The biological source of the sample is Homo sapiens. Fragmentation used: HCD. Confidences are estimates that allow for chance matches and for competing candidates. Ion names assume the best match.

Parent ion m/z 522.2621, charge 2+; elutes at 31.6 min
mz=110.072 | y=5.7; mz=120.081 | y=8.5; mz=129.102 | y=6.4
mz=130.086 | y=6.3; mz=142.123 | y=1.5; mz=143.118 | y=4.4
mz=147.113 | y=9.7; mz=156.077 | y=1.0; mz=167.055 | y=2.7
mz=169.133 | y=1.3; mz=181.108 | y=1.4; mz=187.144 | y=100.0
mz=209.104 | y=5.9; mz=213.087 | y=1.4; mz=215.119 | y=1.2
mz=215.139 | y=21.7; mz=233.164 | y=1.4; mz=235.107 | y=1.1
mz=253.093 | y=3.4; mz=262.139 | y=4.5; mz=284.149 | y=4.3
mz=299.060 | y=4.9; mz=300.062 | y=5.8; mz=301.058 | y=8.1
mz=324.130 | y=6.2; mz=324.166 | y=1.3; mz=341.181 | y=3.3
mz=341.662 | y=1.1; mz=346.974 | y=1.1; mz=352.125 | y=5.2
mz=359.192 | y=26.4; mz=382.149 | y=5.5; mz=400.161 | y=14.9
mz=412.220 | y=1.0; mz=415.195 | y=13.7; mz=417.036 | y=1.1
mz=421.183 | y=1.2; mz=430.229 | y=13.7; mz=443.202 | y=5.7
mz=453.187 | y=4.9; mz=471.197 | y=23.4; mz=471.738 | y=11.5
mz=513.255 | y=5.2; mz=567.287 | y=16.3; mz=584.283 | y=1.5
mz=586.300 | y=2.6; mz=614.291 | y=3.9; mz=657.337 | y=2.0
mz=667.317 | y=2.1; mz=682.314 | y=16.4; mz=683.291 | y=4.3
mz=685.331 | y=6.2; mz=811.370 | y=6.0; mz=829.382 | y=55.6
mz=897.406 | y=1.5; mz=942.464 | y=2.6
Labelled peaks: 147.113 -> y(1) +K; 262.139 -> y(2) +D; 359.192 -> y(3) +P; 430.229 -> y(4) +A; 567.287 -> y(5) +H; 284.149 -> y(5)++; 682.314 -> y(6) +D; 341.662 -> y(6)++; 829.382 -> y(7) +F; 415.195 -> y(7)++; 942.464 -> y(8) +L; 471.738 -> y(8)++; 215.139 -> b(2) +TL; 614.291 -> b(5) +FDH; 685.331 -> b(6) +A; 897.406 -> b(8) +PD; 129.102 -> y(1)-H2O; 130.086 -> y(1)-NH3; 341.181 -> y(3)-H2O; 412.220 -> y(4)-H2O; 811.370 -> y(7)-H2O; 667.317 -> b(6)-H2O; 187.144 -> a(2); 586.300 -> a(5); 657.337 -> a(6); 513.255 -> prec-H2O++; 181.108 -> internal-HA-CO; 209.104 -> internal-HA; 213.087 -> internal-PD; 253.093 -> internal-DH; 324.130 -> internal-DHA; 400.161 -> internal-FDH; 421.183 -> internal-DHAP; 471.197 -> internal-FDHA; 110.072 -> immonium H; 120.081 -> immonium F
Best match: TLFDHAPDK (secure, 99%)
PTMs: none
Chemical formula: C47H70N12O15
Calculated monoisotopic mass: 1042.5084 Da
Mass error: +1.2 ppm
Backbone bonds with an ion: 8 of 8
Order not shown by the fragments: none